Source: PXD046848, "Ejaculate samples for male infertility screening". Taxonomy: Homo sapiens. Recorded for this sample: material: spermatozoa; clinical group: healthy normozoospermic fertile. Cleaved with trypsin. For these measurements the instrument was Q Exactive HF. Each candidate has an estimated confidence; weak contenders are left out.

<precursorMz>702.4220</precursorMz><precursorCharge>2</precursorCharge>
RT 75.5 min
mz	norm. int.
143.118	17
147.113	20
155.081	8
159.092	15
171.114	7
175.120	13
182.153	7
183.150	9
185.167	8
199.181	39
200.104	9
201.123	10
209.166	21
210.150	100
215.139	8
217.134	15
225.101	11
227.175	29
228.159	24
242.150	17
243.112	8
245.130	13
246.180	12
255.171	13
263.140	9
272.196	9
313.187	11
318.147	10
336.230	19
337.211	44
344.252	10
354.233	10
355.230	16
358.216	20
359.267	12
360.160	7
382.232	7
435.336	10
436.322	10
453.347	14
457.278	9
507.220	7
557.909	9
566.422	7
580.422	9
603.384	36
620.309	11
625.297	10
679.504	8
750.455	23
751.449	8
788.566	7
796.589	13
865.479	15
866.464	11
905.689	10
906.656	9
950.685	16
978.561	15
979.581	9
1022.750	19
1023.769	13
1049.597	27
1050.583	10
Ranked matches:
#1 ILQAIDFPFLVK	0.99
Precursor error: +5.0 ppm; Matched intensity: 30%; From protein: cAMP-dependent protein kinase catalytic subunit gamma (PRKACG, P22612); Position in protein: 95-106
Peak labels:
y1 147.11
a2 199.18
b2-18 209.17
b2 227.18
y2 246.18
internal LQA 313.19
b3 355.23
y3 359.27
internal PFLV 457.28
internal DFPF 507.22
y5 603.38
y6 750.46
y7 865.48
y8 978.56
y9 1049.60